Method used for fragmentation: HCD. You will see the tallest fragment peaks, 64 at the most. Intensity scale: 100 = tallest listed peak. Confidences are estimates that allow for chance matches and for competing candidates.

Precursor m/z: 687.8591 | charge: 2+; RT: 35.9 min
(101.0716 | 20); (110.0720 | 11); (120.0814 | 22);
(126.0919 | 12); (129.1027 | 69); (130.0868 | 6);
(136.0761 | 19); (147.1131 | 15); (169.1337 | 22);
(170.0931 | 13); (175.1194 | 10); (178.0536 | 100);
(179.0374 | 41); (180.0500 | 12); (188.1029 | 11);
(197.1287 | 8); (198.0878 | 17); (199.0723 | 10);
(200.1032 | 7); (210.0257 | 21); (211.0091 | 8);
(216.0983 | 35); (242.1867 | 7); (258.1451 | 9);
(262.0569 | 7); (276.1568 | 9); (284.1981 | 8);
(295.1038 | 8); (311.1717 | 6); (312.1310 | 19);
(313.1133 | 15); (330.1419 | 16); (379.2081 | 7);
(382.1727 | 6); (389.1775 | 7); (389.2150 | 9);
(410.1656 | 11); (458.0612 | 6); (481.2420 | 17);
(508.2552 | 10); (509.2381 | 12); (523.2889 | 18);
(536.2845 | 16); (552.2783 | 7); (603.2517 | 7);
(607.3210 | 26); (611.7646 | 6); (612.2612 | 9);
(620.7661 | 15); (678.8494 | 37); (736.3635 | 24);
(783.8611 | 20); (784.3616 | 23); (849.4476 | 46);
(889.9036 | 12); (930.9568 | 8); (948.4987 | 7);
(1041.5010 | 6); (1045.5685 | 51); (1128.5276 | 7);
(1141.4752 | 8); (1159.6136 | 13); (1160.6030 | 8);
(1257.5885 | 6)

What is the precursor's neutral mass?
1373.704 Da. Working: subtract the proton mass 1.00728 from the m/z, then multiply by 2.

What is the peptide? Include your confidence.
{"QSNPVLEAFGNAK": 0.99}

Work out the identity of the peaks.
y1	147.1131
y4	389.2150
y5	536.2845
y6	607.3210
y7	736.3635
y8	849.4476
y10	1045.5685
y10++	523.2889
y11	1159.6136
b2	216.0983
b3	330.1419
y1-H2O	129.1027
y1-NH3	130.0868
b2-H2O	198.0878
b2-NH3	199.0723
b3-H2O	312.1310
b3-NH3	313.1133
b4-NH3	410.1656
b5-H2O	508.2552
b5-NH3	509.2381
a1	101.0716
a2	188.1029
p-H2O++	678.8494
int PV-CO	169.1337
int PV	197.1287
int NPV	311.1717
imm F	120.0814

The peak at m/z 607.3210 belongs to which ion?
m/z 607.3210 is labelled y6, which refers to the last 6 residues (AFGNAK), charge 1+.

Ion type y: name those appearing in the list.
y1, y4, y5, y6, y7, y8, y10 and y11.

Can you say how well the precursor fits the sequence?
Expected m/z 687.8542; deviation +7.1 ppm.

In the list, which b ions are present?
b2 and b3.